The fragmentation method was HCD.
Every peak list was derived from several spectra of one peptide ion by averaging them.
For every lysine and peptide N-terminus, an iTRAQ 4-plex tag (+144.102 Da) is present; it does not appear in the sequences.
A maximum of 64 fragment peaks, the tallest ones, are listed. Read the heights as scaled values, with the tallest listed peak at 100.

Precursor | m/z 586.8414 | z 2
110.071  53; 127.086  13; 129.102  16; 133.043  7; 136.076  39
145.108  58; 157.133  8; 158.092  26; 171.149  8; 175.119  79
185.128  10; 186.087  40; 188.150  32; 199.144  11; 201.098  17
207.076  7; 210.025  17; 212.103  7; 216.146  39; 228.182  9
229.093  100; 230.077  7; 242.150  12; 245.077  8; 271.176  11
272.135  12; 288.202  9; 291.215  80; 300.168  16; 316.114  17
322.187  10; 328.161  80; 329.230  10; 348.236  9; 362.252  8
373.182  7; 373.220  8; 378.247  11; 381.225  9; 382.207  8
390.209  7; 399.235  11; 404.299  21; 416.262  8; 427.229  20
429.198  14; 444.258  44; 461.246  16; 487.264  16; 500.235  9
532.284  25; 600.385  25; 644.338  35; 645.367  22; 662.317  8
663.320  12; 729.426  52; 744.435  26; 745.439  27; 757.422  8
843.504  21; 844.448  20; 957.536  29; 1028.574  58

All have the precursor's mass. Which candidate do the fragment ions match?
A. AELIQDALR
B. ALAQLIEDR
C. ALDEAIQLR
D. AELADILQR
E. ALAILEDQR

Option C. b and y ions matched to peaks: 4 for A, 7 for B, 12 for C, 6 for D and 5 for E.

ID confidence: 99%
Fragment ions: [(145.108, "whole tag"), (158.092, "y1-NH3"), (175.119, "y1"), (188.150, "a1"), (216.146, "b1"), (271.176, "y2-NH3"), (288.202, "y2"), (316.114, "internal-DEA"), (329.230, "b2"), (399.235, "y3-NH3"), (416.262, "y3"), (429.198, "internal-LDEA"), (444.258, "b3"), (600.385, "y5"), (644.338, "b5"), (729.426, "y6"), (757.422, "b6"), (844.448, "y7"), (957.536, "y8")]